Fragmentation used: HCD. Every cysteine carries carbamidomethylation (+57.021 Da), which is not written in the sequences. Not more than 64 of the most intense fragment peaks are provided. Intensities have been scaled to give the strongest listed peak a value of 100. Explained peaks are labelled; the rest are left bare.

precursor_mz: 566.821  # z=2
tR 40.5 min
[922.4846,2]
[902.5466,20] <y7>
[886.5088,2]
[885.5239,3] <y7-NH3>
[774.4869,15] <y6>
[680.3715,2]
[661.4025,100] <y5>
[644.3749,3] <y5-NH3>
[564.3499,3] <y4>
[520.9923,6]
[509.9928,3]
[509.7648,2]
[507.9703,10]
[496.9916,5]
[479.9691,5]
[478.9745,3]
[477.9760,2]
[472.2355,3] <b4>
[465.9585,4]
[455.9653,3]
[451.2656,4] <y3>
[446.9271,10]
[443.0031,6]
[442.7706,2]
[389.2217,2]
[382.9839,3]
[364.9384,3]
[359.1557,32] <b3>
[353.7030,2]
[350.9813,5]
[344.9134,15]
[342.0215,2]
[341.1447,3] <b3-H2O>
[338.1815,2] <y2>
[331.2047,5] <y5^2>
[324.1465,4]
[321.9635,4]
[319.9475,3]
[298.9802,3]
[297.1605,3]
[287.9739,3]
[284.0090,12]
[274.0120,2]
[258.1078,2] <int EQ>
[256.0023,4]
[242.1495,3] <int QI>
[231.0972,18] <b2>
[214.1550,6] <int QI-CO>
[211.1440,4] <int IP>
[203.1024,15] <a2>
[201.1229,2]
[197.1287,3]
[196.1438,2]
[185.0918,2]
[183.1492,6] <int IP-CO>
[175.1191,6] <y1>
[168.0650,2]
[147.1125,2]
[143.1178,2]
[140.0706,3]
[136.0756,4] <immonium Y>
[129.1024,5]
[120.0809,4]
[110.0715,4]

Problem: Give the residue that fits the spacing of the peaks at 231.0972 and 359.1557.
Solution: The difference is 128.0585, which corresponds to glutamine (Q), residue mass 128.0586.

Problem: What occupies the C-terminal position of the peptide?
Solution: It is arginine (R).

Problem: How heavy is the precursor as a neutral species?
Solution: 1131.627 Da, found by subtracting 1.00728 from the m/z and multiplying the difference by 2.

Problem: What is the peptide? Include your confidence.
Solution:
1. TEQIPILYR (99%)

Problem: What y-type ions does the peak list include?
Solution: y1, y2, y3, y4, y5, y6 and y7.

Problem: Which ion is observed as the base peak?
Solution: The peak at m/z 661.4025 belongs to y5, i.e. the last 5 residues (PILYR), charge 1+.

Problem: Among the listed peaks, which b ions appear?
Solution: b2, b3 and b4.

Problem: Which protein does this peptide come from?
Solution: Glutamine--fructose-6-phosphate aminotransferase [isomerizing] 2 (GFPT2, O94808), residues 216 to 224.